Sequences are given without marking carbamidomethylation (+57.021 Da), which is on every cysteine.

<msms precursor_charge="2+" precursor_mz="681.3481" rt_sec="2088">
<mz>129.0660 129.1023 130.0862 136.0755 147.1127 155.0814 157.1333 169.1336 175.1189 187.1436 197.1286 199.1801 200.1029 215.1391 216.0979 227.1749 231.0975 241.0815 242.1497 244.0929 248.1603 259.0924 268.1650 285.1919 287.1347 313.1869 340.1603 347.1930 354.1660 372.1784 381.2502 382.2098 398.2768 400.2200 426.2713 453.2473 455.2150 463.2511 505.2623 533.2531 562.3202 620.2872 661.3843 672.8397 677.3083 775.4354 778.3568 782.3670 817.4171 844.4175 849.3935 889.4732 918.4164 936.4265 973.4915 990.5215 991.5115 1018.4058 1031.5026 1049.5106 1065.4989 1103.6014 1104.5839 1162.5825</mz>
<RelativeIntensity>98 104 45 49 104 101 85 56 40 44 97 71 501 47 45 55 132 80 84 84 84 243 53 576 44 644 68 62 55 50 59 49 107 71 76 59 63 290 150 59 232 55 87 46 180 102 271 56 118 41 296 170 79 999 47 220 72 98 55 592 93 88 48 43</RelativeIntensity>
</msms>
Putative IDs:
1. AGAIISATGDSAAEK (high)
Elemental formula: C56H96N16O23 | Calculated monoisotopic mass: 1360.6834 Da | Precursor mass error: -1.3 ppm | Bonds covered: 11 of 14 | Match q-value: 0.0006 | Protein match: Succinate--CoA ligase [ADP-forming] subunit alpha (sucD, A0ABX6EIT5) | Precursor neutral mass: 1360.682 Da | Termini: one end was not made by the enzyme
Peak annotations:
y(1): 147.1127
y(3): 347.1930
y(5): 505.2623
y(6): 620.2872
y(7): 677.3083
y(8): 778.3568
y(9): 849.3935
y(10): 936.4265
y(11): 1049.5106
b(2): 129.0660
b(3): 200.1029
b(4): 313.1869
b(5): 426.2713
y(1)-H2O: 129.1023
y(1)-NH3: 130.0862
y(4)-H2O: 400.2200
y(10)-H2O: 918.4164
y(11)-H2O: 1031.5026
a(4): 285.1919
a(5): 398.2768
prec-NH3 2+: 672.8397
int(II-CO): 199.1801
int(II): 227.1749
int(GAI): 242.1497

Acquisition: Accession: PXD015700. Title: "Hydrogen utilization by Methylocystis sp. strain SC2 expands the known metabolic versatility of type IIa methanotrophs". organism=Methylocystis hydrogenophila. Cell pellets lysed by sonication in 2% sodium deoxycholate with TCEP at 95 °C, alkylated with iodoacetamide, digested with LysC and trypsin, SDC removed with TFA, C18 desalted; label-free LC-MS/MS on Q Exactive. The sample: strain: SC2; material: cells. Digest: trypsin. Instrument of acquisition: Q Exactive.